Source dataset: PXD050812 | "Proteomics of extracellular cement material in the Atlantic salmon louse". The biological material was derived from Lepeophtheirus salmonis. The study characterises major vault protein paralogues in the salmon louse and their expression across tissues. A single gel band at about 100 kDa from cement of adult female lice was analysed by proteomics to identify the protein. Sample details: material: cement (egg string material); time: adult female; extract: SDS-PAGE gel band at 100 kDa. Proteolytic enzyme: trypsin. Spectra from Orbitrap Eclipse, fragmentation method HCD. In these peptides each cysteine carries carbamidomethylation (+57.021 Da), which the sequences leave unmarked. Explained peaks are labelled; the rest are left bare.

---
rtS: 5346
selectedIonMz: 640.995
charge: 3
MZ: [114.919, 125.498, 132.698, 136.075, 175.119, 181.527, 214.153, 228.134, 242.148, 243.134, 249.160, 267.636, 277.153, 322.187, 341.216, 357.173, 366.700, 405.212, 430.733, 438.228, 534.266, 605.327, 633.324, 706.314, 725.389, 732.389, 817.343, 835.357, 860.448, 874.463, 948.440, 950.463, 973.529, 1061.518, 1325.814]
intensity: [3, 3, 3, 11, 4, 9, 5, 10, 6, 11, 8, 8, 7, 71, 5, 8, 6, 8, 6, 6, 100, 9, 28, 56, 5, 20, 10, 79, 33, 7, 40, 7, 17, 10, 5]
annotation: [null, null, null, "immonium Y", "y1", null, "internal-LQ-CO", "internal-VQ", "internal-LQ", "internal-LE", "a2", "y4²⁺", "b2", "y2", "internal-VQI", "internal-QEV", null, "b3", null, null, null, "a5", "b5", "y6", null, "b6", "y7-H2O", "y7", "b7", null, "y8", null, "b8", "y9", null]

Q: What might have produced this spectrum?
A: YLQEVVQILEGDPDFR
Probability: 99%